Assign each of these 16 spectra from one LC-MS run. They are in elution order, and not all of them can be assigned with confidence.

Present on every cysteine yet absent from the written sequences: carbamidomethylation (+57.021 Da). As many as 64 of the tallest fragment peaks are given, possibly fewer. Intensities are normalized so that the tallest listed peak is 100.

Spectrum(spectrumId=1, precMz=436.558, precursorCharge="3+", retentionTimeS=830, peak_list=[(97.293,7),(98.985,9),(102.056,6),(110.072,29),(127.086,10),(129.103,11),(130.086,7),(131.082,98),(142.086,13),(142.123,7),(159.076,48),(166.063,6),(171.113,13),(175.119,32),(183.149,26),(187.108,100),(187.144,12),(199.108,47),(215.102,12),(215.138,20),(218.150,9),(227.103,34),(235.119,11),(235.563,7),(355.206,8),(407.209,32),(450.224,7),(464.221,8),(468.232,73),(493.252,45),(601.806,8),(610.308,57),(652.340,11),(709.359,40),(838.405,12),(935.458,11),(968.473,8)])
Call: SALTPEGPAEHAK (confidence 0.99)
Monoisotopic mass: 1306.6517 Da
Protein match: Cold shock protein cspD (cspD, A0A0H3C7D5)
Organism: Caulobacter vibrioides
Peaks accounted for: 102.056: Imm-E, 110.072: Imm-H, 129.103: y_1-H2O, 130.086: y_1-NH3, 131.082: a_2, 159.076: b_2, 218.150: y_2, 355.206: y_3, 468.232: y_9²⁺, 601.806: y_12-H2O²⁺, 652.340: y_6, 709.359: y_7, 838.405: y_8, 935.458: y_9

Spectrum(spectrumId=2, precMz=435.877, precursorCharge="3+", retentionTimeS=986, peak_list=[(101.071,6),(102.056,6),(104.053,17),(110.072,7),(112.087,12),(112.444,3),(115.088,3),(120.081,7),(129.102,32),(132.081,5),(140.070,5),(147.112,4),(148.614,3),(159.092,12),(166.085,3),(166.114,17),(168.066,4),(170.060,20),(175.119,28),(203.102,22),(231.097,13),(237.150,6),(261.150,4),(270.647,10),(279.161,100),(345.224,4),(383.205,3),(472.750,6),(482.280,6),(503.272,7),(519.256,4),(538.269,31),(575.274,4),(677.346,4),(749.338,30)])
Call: TEMGGELDAARR (confidence 0.90)
Monoisotopic mass: 1304.6143 Da
Protein match: Heat-inducible transcription repressor HrcA (hrcA, B8GXP3)
Organism: Caulobacter vibrioides
Peaks accounted for: 102.056: Imm-E, 104.053: Imm-M, 112.087: Imm-R-NH3, 166.114: y_2²⁺, 175.119: y_1, 203.102: a_2, 231.097: b_2, 237.150: y_4²⁺, 472.750: y_9²⁺, 538.269: y_10²⁺

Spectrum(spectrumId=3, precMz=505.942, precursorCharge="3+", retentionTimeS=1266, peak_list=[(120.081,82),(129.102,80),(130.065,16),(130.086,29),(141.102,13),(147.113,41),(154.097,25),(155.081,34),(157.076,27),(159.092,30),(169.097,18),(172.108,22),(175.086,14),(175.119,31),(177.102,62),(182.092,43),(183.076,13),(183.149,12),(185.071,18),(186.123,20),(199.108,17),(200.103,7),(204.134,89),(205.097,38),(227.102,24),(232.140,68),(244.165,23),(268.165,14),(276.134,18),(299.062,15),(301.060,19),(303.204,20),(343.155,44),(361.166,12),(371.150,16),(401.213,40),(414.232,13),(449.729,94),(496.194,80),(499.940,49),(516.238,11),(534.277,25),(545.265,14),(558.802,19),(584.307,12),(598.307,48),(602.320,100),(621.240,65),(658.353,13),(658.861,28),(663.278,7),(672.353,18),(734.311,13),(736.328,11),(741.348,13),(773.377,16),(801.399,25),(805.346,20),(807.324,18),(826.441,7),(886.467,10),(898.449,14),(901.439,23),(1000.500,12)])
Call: QAISSVRDVEQVGK (confidence 0.90)
Monoisotopic mass: 1514.8053 Da
Protein match: Large ribosomal subunit protein bL17 (rplQ, B8H4G0)
Organism: Caulobacter vibrioides
Peaks accounted for: 129.102: y_1-H2O, 130.086: y_1-NH3, 147.113: y_1, 172.108: a_2, 182.092: b_2-H2O, 183.076: b_2-NH3, 186.123: y_2-H2O, 200.103: b_2, 204.134: y_2, 303.204: y_3, 414.232: y_4-NH3, 499.940: parent-H2O³⁺, 534.277: b_10-H2O²⁺, 558.802: y_10²⁺, 598.307: b_11-H2O²⁺, 602.320: y_11²⁺, 658.861: y_12²⁺
Probably co-isolated: GFAAM(ox)DPER, charge 2, m/z 505.22; its peaks: 175.119: y_1, 205.097: b_2, 276.134: b_3, 401.213: y_3, 516.238: y_4, 663.278: y_5, 734.311: y_6, 805.346: y_7

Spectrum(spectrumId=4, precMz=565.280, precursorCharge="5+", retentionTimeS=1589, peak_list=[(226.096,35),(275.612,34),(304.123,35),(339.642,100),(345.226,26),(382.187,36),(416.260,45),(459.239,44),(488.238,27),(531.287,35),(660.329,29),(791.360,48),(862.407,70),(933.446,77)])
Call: HM(ox)GHAGAIVSGGKGGAEDKIAAMEDAGIR (confidence 0.90)
Monoisotopic mass: 2821.3599 Da
Protein match: Succinate--CoA ligase [ADP-forming] subunit alpha (sucD, A0A0H3C3C4)
Organism: Caulobacter vibrioides
Peaks accounted for: 275.612: b_5²⁺, 304.123: b_6²⁺, 339.642: b_7²⁺, 345.226: y_3, 416.260: y_4, 531.287: y_5, 660.329: y_6, 791.360: b_8, 862.407: y_8, 933.446: y_9

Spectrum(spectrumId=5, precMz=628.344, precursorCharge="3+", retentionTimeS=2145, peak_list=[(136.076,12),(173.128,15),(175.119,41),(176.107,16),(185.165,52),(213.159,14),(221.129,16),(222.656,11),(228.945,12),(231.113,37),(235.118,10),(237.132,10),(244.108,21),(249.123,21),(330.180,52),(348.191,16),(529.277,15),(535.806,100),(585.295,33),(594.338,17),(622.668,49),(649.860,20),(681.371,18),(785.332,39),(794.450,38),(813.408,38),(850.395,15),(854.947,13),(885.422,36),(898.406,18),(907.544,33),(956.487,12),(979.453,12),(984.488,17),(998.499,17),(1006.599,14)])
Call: RELADIDGQIQAEIRR (confidence 0.90)
Monoisotopic mass: 1882.0021 Da
Protein match: non-specific protein-tyrosine kinase (CCNA_00163, A0A0H3C4L4)
Organism: Caulobacter vibrioides
Peaks accounted for: 175.119: y_1, 222.656: y_3²⁺, 535.806: y_9²⁺, 585.295: b_5, 622.668: parent-NH3³⁺, 649.860: y_11²⁺, 813.408: b_7, 854.947: b_15²⁺

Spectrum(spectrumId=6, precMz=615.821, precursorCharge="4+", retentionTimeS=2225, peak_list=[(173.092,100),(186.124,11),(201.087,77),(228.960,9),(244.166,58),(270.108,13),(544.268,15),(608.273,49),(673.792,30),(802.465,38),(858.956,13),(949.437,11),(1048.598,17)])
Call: AEASEGKAPETGVNAFVGKDELLK (confidence 0.60)
Peaks accounted for: 173.092: a_2, 186.124: GK internal, 201.087: b_2, 802.465: y_7, 858.956: y_16²⁺, 1048.598: y_9

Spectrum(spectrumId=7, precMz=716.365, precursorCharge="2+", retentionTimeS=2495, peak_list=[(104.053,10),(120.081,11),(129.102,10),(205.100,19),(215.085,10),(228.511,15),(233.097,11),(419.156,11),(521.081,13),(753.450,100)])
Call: MTEGLM(ox)PPEVLAK (confidence 0.90)
Monoisotopic mass: 1430.7149 Da
Protein match: Short-chain alcohol dehydrogenase (CCNA_02178, A0A0H3C9R0)
Organism: Caulobacter vibrioides
Peaks accounted for: 104.053: Imm-M, 129.102: y_1-H2O, 205.100: a_2, 215.085: b_2-H2O, 233.097: b_2, 419.156: b_4, 753.450: y_7

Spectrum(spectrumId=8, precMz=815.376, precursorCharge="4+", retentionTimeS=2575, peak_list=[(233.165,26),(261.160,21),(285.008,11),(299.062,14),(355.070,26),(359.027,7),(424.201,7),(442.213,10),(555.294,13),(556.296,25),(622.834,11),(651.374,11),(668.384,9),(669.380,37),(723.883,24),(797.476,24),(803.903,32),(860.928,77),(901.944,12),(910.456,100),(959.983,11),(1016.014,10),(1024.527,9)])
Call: FLQSCAEDNM(ox)QVVNCTTPANYFHALRR (confidence 0.90)
Monoisotopic mass: 3257.4805 Da
Protein match: 2-oxoglutarate dehydrogenase E1 component (sucA, A0A0H3C4B5)
Organism: Caulobacter vibrioides
Peaks accounted for: 233.165: a_2, 261.160: b_2, 622.834: y_10²⁺, 723.883: y_12²⁺, 803.903: y_13²⁺, 860.928: y_14²⁺, 901.944: y_15-NH3²⁺, 910.456: y_15²⁺, 959.983: y_16²⁺

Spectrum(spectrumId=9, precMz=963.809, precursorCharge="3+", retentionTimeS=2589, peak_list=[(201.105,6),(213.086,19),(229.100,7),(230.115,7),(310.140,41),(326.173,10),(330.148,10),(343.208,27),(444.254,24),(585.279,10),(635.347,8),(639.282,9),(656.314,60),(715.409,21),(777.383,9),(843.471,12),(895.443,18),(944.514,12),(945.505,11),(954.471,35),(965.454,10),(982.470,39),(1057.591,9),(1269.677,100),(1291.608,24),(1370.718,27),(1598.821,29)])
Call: AFTQHAPAASPPDPMTPDLTQSAITPAR (confidence 0.90)
Monoisotopic mass: 2888.4127 Da
Protein match: Sulfate adenylyltransferase subunit 2 (cysD, A0A0H3C6X6)
Organism: Caulobacter vibrioides
Peaks accounted for: 201.105: b_2-H2O, 213.086: PD internal, 229.100: PM internal, 230.115: TQ internal, 310.140: PPD internal, 326.173: PDL internal, 330.148: PMT internal, 343.208: y_3, 444.254: y_4, 585.279: b_5, 635.347: y_12²⁺, 639.282: b_6-NH3, 656.314: b_6, 715.409: y_7, 843.471: y_8, 895.443: b_9, 944.514: y_9, 954.471: y_18²⁺, 965.454: b_10-NH3, 982.470: b_10, 1057.591: y_10, 1269.677: y_12, 1291.608: b_13, 1370.718: y_13, 1598.821: y_15

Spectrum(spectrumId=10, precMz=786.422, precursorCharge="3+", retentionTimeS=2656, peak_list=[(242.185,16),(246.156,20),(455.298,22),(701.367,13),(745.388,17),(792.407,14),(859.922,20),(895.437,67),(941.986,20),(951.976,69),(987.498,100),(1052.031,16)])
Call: AALKAIANDETLPLEERFEAR (confidence 0.90)
Monoisotopic mass: 2356.2387 Da
Protein match: Small ribosomal subunit protein uS14 (rpsN, Q9A8U0)
Organism: Caulobacter vibrioides
Peaks accounted for: 242.185: LK internal, 246.156: y_2, 455.298: b_5, 701.367: y_18³⁺, 745.388: y_12²⁺, 859.922: y_14²⁺, 895.437: y_15²⁺, 951.976: y_16²⁺, 987.498: y_17²⁺

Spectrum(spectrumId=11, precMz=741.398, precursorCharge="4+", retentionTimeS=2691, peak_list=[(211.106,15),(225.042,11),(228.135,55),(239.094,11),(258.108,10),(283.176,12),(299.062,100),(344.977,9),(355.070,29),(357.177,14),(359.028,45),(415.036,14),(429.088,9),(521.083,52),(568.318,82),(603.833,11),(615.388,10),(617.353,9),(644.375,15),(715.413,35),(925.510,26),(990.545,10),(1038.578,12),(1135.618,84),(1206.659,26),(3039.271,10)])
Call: VQEASDGALLEPGKVYVAPGGATHLEVVR (confidence 0.90)
Monoisotopic mass: 2961.5560 Da
Protein match: Protein-glutamate methylesterase/protein-glutamine glutaminase 1 (cheB1, O87717)
Organism: Caulobacter vibrioides
Peaks accounted for: 211.106: b_2-NH3, 228.135: b_2, 258.108: QE internal, 283.176: PGK internal, 357.177: b_3, 568.318: y_11²⁺, 603.833: y_12²⁺, 615.388: y_5, 617.353: y_18³⁺, 644.375: PGKVYV internal, 925.510: y_18²⁺, 1038.578: y_10, 1135.618: y_11, 1206.659: y_12

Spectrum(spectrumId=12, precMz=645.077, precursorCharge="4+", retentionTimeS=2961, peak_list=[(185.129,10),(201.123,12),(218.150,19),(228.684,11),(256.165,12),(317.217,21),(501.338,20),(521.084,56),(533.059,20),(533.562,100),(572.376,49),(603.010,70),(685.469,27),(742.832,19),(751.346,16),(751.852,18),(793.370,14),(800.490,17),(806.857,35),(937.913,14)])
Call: ETGM(ox)PHGVIAHSPDGQFDLAALVAK (confidence 0.90)
Monoisotopic mass: 2576.2693 Da
Protein match: Carbamoyl phosphate synthase small chain (carA, Q9A4J7)
Organism: Caulobacter vibrioides
Peaks accounted for: 185.129: IA internal, 201.123: y_2-NH3, 218.150: y_2, 256.165: LAA internal, 317.217: y_3, 501.338: y_5, 572.376: y_6, 685.469: y_7, 742.832: b_15-H2O²⁺, 751.852: b_15²⁺, 800.490: y_8, 806.857: b_16-H2O²⁺, 937.913: b_18-H2O²⁺

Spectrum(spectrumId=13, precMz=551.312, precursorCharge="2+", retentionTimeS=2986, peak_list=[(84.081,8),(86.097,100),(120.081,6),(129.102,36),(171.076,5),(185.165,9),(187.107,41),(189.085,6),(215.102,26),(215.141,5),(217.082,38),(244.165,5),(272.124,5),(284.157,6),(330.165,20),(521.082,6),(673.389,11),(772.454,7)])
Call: TDLVGDLKGLA (confidence 0.90)
Monoisotopic mass: 1100.6077 Da
Protein match: Methionine adenosyltransferase (metK, A0A0H3C5U2)
Organism: Caulobacter vibrioides
Peaks accounted for: 84.081: Imm-K-NH3, 86.097: Imm-L/I, 189.085: a_2, 217.082: b_2, 272.124: VGD internal, 330.165: b_3, 673.389: y_7, 772.454: y_8

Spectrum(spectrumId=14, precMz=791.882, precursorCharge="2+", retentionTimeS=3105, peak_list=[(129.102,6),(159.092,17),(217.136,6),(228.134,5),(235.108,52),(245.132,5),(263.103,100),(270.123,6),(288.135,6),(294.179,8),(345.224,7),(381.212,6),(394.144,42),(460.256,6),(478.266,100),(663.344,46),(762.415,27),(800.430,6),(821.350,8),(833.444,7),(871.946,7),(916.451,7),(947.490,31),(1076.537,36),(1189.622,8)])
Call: DFMLENAVGQPSFK (confidence 0.99)
Monoisotopic mass: 1581.7497 Da
Protein match: Ketol-acid reductoisomerase (NADP(+)) (ilvC, B8GXW2)
Organism: Caulobacter vibrioides
Peaks accounted for: 129.102: y_1-H2O, 217.136: ML-CO internal, 228.134: AVG internal, 235.108: a_2, 245.132: ML internal, 263.103: b_2, 294.179: y_2, 381.212: y_3, 394.144: b_3, 460.256: y_4-H2O, 478.266: y_4, 663.344: y_6, 762.415: y_7, 821.350: b_7, 833.444: y_8, 947.490: y_9, 1076.537: y_10, 1189.622: y_11

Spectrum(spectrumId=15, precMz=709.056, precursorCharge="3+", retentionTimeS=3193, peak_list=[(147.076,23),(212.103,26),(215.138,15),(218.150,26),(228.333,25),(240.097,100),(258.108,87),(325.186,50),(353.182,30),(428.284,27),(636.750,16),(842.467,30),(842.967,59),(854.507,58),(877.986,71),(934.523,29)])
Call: EQIASASLDDLKAAVANPLAK (confidence 0.90)
Monoisotopic mass: 2124.1426 Da
Protein match: Peptidase, M16 family (CCNA_02721, A0A0H3CCX1)
Organism: Caulobacter vibrioides
Peaks accounted for: 212.103: NP internal, 218.150: y_2, 240.097: b_2-H2O, 258.108: b_2, 325.186: NPL internal, 353.182: b_3-H2O, 428.284: y_4, 842.467: y_17²⁺, 842.967: y_17²⁺ isotope, 854.507: y_9, 877.986: y_18²⁺, 934.523: y_19²⁺

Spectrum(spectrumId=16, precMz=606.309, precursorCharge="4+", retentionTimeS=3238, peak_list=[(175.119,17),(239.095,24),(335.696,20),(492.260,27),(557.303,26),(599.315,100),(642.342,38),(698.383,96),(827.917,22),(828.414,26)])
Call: IVRDDVFTSIHIEEFEVM(ox)AR (confidence 0.90)
Monoisotopic mass: 2421.1998 Da
Protein match: DNA-directed RNA polymerase subunit beta (rpoB, B8GZW7)
Organism: Caulobacter vibrioides
Peaks accounted for: 175.119: y_1, 492.260: y_4, 557.303: y_5-CH4SO, 599.315: b_5, 642.342: b_11²⁺, 698.383: b_6

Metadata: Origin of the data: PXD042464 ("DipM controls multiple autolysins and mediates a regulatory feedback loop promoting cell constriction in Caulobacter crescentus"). The sample was sourced from Caulobacter vibrioides. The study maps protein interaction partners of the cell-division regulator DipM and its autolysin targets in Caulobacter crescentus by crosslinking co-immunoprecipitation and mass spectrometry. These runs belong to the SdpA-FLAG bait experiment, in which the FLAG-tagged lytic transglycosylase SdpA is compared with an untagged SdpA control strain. enzyme=trypsin. Instrument: Q Exactive Plus; fragmentation: HCD.